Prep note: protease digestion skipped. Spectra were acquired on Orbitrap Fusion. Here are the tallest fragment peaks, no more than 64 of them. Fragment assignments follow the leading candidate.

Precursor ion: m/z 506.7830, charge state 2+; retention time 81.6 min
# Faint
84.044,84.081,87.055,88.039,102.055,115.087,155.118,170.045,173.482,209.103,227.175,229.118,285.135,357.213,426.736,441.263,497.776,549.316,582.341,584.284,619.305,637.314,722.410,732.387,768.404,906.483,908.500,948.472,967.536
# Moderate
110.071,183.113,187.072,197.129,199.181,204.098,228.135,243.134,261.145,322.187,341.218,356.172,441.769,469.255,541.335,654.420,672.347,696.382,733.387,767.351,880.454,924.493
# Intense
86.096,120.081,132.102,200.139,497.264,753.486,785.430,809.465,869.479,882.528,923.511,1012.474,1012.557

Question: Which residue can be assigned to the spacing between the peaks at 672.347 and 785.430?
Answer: The match is leucine or isoleucine (L/I): gap 113.083, residue mass 113.084.

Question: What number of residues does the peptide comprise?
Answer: 9 residues in total.

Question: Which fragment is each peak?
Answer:
204.098: y2
672.347: y6
785.430: y7
228.135: b2
341.218: b3
549.316: b5
696.382: b6
809.465: b7
923.511: b8
187.072: y2-NH3
584.284: y5-NH3
768.404: y7-NH3
906.483: b8-NH3
87.055: a1
200.139: a2
497.776: parent-H2O²⁺
1012.557: parent
322.187: internal-LAH
356.172: internal-AHF
469.255: internal-LAHF
86.096: imm. L/I
110.071: imm. H
120.081: imm. F

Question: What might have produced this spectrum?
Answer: NLLAHFINA
How sure: 0.99
Other possibilities: -